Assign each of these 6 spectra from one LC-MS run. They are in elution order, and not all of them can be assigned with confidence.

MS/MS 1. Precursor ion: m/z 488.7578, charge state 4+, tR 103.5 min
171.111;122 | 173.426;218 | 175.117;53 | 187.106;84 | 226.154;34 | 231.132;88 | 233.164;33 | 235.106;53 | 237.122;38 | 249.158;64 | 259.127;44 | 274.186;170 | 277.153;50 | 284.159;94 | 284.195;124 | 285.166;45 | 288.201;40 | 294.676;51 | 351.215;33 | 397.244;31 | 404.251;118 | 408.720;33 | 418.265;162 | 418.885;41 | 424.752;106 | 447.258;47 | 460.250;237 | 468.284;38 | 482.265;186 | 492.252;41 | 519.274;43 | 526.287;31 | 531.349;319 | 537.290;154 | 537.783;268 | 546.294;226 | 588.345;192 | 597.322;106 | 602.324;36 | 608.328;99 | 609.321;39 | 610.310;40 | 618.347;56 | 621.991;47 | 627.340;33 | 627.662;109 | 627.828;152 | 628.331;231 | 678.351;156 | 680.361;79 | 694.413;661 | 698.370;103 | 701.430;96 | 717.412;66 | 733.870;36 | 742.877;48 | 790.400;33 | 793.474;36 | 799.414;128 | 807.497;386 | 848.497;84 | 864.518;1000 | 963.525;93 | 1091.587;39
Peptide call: APK[Carboxymethyl]LETYQDFLKGEVR (0.70); alternatively anything else (0.30)
Precursor neutral mass: 1951.002 Da
Fragment assignments:
175.117  y1
274.186  y2
294.676  y5^2
351.215  y6^2
397.244  internal-PK[Carboxymethyl]L
418.885  y10^3
424.752  y7^2
460.250  y4
468.284  b4
482.265  y8^2
526.287  internal-PK[Carboxymethyl]LE
537.290  y9-18^2
537.783  y9-17^2
546.294  y9^2
588.345  y5
597.322  b5
627.662  y15^3
627.828  y10^2
628.331  y10^2 iso1
678.351  y11^2
680.361  b6-18
698.370  b6
701.430  y6
733.870  y12-18^2
742.877  y12^2
790.400  y13-18^2
799.414  y13^2
848.497  y7
963.525  y8
1091.587  y9

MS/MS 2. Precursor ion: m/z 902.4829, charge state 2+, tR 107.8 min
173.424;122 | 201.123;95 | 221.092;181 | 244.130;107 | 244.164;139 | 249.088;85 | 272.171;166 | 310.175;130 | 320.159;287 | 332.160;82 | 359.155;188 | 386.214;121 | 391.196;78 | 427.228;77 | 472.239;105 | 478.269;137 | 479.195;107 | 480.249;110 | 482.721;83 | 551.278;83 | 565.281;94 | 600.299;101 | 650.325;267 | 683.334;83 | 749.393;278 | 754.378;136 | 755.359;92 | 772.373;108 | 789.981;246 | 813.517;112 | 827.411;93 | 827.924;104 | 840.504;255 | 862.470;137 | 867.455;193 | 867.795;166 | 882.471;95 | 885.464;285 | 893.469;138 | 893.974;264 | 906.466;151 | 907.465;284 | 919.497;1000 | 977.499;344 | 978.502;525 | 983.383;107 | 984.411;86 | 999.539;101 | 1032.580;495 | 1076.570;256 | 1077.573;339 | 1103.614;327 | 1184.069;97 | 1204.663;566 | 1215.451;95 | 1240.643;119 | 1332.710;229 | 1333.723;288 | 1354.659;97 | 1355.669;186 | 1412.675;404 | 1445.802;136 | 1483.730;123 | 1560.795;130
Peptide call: GK[Carboxymethyl]DLQTALGIVTYNPR (0.75); alternatively anything else (0.25)
Precursor neutral mass: 1802.951 Da
Fragment assignments:
201.123  internal-VT
244.130  b2
272.171  y2
359.155  b3
386.214  y3
472.239  b4
600.299  b5
650.325  y5
683.334  b6-18
749.393  y6
754.378  b7-18
755.359  b7-17
772.373  b7
862.470  y7
867.455  b8-18
885.464  b8
893.469  prec-18^2
893.974  prec-17^2
919.497  y8
1032.580  y9
1103.614  y10
1204.663  y11
1332.710  y12
1333.723  y12 iso1
1445.802  y13

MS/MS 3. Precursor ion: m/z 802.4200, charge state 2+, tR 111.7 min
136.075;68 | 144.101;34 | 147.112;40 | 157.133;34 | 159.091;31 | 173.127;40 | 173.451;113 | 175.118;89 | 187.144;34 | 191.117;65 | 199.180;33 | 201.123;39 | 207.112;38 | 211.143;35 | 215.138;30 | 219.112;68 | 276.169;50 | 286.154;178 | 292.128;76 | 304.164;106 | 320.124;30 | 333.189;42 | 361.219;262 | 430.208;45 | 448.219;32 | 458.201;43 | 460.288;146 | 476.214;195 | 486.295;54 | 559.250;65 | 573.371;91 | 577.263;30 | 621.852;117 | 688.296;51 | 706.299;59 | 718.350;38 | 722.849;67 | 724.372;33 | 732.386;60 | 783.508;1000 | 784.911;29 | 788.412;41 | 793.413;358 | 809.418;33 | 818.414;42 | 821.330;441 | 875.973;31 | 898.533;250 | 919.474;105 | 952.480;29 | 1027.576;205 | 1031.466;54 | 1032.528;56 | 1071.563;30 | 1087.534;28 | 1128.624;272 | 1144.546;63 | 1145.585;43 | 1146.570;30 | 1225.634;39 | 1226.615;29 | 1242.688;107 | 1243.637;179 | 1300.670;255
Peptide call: [Formyl]-KFGDTEDPLLVSVR (0.80); alternatively K[Formyl]FGDTEDPLLVSVR (0.10)
The peaks do not settle the modification site.
Precursor neutral mass: 1602.825 Da
Fragment assignments (best match):
175.118  y1
211.143  internal-PL
276.169  a2
286.154  b2-18
304.164  b2
320.124  internal-FGD
333.189  a3
361.219  y3
448.219  a4
458.201  b4-18
460.288  y4
476.214  b4
559.250  b5-18
573.371  y5
577.263  b5
688.296  b6-18
706.299  b6
724.372  y13^2
783.508  y7
793.413  prec-18^2
821.330  b7
898.533  y8
1027.576  y9
1031.466  b9
1128.624  y10
1144.546  b10
1300.670  y12

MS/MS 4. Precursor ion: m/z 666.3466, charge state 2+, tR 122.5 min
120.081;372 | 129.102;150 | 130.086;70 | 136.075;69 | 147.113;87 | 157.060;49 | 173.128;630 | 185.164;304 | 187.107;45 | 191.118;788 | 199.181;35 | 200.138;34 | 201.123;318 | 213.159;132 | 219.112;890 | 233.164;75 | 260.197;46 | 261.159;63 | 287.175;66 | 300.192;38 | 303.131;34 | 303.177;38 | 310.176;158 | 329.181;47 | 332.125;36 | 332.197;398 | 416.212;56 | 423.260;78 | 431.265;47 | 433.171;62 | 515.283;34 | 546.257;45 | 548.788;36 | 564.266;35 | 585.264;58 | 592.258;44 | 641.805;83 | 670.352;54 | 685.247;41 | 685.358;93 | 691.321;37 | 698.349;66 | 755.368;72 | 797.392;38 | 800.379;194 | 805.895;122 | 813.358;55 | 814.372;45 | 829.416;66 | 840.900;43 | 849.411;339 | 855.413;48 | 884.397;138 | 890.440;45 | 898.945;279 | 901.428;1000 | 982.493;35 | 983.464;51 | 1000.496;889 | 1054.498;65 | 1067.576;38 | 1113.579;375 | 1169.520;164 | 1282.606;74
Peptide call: AFIVTDS[Formyl]FLYK (0.85); alternatively anything else (0.15)
Precursor neutral mass: 1330.679 Da
Residues whose order the peaks leave open: A1-F2, S7-F8
Fragment assignments:
120.081  imm. F
129.102  y1-18
130.086  y1-17
136.075  imm. Y
147.113  y1
173.128  internal-VT-28
185.164  internal-IV-28
191.118  a2
201.123  internal-VT
213.159  internal-IV
219.112  b2
233.164  internal-FI-28
261.159  internal-FI
310.176  y2
332.197  b3
423.260  y3
431.265  b4
685.358  y5
800.379  y6
884.397  y7-17
901.428  y7
982.493  y8-18
983.464  y8-17
1000.496  y8
1113.579  y9

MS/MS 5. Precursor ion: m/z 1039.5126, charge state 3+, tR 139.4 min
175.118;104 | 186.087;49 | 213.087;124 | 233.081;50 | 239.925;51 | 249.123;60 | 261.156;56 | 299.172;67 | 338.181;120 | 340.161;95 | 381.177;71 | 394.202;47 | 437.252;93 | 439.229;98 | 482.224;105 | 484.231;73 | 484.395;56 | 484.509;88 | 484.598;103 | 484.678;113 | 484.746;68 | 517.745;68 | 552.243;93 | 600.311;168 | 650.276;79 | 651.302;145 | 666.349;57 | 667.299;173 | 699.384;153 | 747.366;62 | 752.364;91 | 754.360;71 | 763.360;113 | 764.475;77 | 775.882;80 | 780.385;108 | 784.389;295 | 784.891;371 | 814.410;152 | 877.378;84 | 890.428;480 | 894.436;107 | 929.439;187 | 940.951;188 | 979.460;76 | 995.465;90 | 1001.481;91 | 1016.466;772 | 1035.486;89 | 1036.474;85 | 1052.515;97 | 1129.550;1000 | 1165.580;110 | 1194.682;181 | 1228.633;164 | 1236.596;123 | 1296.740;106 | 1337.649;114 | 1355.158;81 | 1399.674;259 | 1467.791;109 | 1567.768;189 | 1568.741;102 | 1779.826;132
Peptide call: NALD[Dehydrated]GVDINTGIATPDPAGNVLSDDVYVYR (0.45); alternatively NALDGVD[Dehydrated]INTGIATPDPAGNVLSDDVYVYR (0.45)
The peaks do not settle the modification site.
Taxon: Enterocloster hominis
Precursor neutral mass: 3115.516 Da
Fragment assignments (best match):
175.118  y1
186.087  b2
213.087  internal-PD
299.172  b3
338.181  y2
340.161  internal-PAGN
381.177  internal-PDPA
437.252  y3
439.229  internal-PAGNV
552.243  internal-PDPAGN
600.311  y4
650.276  b7-17
667.299  b7
699.384  y5
763.360  b8-17
775.882  y14-17^2
780.385  b8
784.389  y14^2
784.891  y14^2 iso1
814.410  y6
890.428  y16^2
894.436  b9
929.439  y7
940.951  y17^2
995.465  b10
1016.466  y8
1035.486  b11-17
1052.515  b11
1129.550  y9
1165.580  b12
1228.633  y10
1337.649  b14
1399.674  y12
1567.768  y14
1779.826  y16

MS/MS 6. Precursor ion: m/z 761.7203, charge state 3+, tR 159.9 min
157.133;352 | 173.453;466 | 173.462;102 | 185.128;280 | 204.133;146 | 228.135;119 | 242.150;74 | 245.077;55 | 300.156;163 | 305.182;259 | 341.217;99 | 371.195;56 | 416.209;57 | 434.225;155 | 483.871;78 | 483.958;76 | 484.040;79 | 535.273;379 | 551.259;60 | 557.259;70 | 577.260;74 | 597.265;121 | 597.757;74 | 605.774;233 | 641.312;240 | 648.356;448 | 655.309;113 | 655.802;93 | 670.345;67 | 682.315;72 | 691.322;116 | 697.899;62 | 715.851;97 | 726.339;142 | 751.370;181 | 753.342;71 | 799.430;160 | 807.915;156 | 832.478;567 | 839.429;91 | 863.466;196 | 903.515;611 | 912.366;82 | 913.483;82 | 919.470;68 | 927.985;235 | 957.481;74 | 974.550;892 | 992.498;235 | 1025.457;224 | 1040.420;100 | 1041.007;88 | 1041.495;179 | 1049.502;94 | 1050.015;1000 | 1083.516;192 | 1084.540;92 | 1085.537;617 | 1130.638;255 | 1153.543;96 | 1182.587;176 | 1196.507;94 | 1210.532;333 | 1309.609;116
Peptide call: no confident match
Precursor neutral mass: 2282.139 Da

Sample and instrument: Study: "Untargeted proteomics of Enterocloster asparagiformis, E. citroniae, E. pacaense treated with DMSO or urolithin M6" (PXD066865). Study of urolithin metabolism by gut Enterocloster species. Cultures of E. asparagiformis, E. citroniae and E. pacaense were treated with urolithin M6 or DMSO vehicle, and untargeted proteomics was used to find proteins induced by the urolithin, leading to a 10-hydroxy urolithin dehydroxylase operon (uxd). Experimental condition: material: cell lysate; treatment: vehicle (DMSO); time: 4 h. The proteins were cleaved with trypsin. What were the spectra measured on? Orbitrap Fusion.